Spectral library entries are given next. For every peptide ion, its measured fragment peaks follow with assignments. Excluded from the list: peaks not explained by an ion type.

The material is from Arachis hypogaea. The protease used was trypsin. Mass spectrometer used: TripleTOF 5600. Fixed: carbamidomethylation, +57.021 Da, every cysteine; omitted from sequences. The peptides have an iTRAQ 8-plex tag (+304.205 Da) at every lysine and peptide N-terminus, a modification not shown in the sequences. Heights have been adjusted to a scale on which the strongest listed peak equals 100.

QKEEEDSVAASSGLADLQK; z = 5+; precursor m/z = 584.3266
258.144 ; intensité 11 <int SVA>
259.093 ; intensité 15 <int EE>
300.154 ; intensité 9 <int LAD>
433.269 ; intensité 30 <b1>
433.288 ; intensité 26 <b2^2+>
451.318 ; intensité 100 <y1>
561.370 ; intensité 7 <y2-18>
562.344 ; intensité 42 <y2-17>
579.372 ; intensité 28 <y2>
626.864 ; intensité 12 <b5^2+>
692.453 ; intensité 11 <y3>
718.886 ; intensité 46 <b7-18^2+>
719.374 ; intensité 11 <b7-17^2+>
727.886 ; intensité 50 <b7^2+>
768.398 ; intensité 8 <b8-18^2+>
807.485 ; intensité 8 <y4>
812.942 ; intensité 31 <b9^2+>
878.534 ; intensité 14 <y5>
994.625 ; intensité 14 <b3>
1367.741 ; intensité 55 <b6>
1535.833 ; intensité 15 <b8-18>
1553.826 ; intensité 23 <b8>
1695.926 ; intensité 13 <b10>
P(correct): 0.99

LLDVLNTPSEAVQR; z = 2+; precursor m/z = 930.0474
175.115 ; intensité 33 <y1>
390.300 ; intensité 17 <a1>
418.298 ; intensité 100 <b1>
473.288 ; intensité 31 <y4>
484.240 ; intensité 13 <int PSEAV>
503.385 ; intensité 12 <a2>
531.373 ; intensité 24 <b2>
646.400 ; intensité 47 <b3>
745.487 ; intensité 32 <b4>
786.412 ; intensité 57 <y7>
858.562 ; intensité 31 <b5>
887.443 ; intensité 22 <y8>
972.609 ; intensité 15 <b6>
1001.497 ; intensité 25 <y9>
1073.653 ; intensité 13 <b7>
1114.573 ; intensité 14 <y10>
1213.673 ; intensité 71 <y11>
1328.671 ; intensité 23 <y12>
1441.766 ; intensité 24 <y13>
P(correct): 0.99

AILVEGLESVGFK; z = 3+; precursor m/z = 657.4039
348.258 ; intensité 8 <a1>
376.250 ; intensité 100 <b1>
451.325 ; intensité 47 <y1>
461.338 ; intensité 16 <a2>
489.334 ; intensité 91 <b2>
598.396 ; intensité 19 <y2>
602.419 ; intensité 77 <b3>
655.419 ; intensité 54 <y3>
701.485 ; intensité 10 <b4>
887.550 ; intensité 13 <b6>
1000.650 ; intensité 9 <b7>
1198.692 ; intensité 10 <b9-18>
P(correct): 0.99

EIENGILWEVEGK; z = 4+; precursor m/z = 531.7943
434.254 ; intensité 100 <b1>
451.314 ; intensité 47 <y1>
508.341 ; intensité 44 <y2>
547.338 ; intensité 19 <b2>
619.369 ; intensité 6 <y3-18>
637.390 ; intensité 13 <y3>
676.378 ; intensité 8 <b3>
736.455 ; intensité 11 <y4>
847.492 ; intensité 8 <y5-18>
848.461 ; intensité 11 <y5-17>
865.507 ; intensité 7 <y5>
P(correct): 0.90

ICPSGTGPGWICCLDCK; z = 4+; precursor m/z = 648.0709
341.160 ; intensité 18 <int PGW>
390.298 ; intensité 18 <a1>
418.296 ; intensité 100 <b1>
451.318 ; intensité 30 <y1>
550.343 ; intensité 11 <a2>
578.336 ; intensité 35 <b2>
611.354 ; intensité 36 <y2>
726.376 ; intensité 36 <y3>
762.422 ; intensité 7 <b4>
839.464 ; intensité 14 <y4>
959.500 ; intensité 10 <b7-18>
977.487 ; intensité 10 <b7>
1113.561 ; intensité 13 <b9-18>
P(correct): 0.99